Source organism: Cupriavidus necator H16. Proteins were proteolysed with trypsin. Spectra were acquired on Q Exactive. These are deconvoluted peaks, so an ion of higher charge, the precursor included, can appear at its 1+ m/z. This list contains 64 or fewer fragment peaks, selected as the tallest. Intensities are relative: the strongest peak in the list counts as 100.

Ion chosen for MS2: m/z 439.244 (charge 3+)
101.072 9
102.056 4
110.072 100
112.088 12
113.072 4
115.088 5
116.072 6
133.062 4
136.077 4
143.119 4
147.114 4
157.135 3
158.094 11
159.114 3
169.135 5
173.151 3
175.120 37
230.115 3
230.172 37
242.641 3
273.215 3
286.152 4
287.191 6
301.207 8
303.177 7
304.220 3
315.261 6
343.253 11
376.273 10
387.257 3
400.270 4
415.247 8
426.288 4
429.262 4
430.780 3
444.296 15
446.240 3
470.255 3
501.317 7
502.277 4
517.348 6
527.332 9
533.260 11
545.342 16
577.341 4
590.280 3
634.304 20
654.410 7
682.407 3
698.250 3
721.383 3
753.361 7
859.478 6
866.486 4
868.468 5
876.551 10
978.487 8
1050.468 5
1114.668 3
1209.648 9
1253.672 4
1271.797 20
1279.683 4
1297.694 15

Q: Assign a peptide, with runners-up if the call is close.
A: [TMT6plex]-ITTHTETQR - secure

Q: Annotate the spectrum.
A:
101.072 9 none
102.056 4 none
110.072 100 imm. H
112.088 12 none
113.072 4 none
115.088 5 none
116.072 6 none
133.062 4 none
136.077 4 none
143.119 4 none
147.114 4 none
157.135 3 none
158.094 11 y(1)-NH3
159.114 3 none
169.135 5 none
173.151 3 none
175.120 37 y(1)
230.115 3 none
230.172 37 none
242.641 3 none
273.215 3 none
286.152 4 y(2)-NH3
287.191 6 none
301.207 8 none
303.177 7 y(2)
304.220 3 none
315.261 6 a(1)
343.253 11 b(1)
376.273 10 none
387.257 3 none
400.270 4 none
415.247 8 none
426.288 4 b(2)-H2O
429.262 4 none
430.780 3 none
444.296 15 b(2)
446.240 3 none
470.255 3 none
501.317 7 none
502.277 4 none
517.348 6 a(3)
527.332 9 b(3)-H2O
533.260 11 y(4)
545.342 16 b(3)
577.341 4 none
590.280 3 none
634.304 20 y(5)
654.410 7 a(4)
682.407 3 b(4)
698.250 3 none
721.383 3 none
753.361 7 y(6)-H2O
859.478 6 none
866.486 4 none
868.468 5 none
876.551 10 none
978.487 8 none
1050.468 5 none
1114.668 3 none
1209.648 9 none
1253.672 4 none
1271.797 20 none
1279.683 4 none
1297.694 15 none

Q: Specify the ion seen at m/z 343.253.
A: m/z 343.253 is identified as b(1), representing the first residue (I), charge 1+.

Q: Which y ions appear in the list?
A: y1, y2, y4 and y5.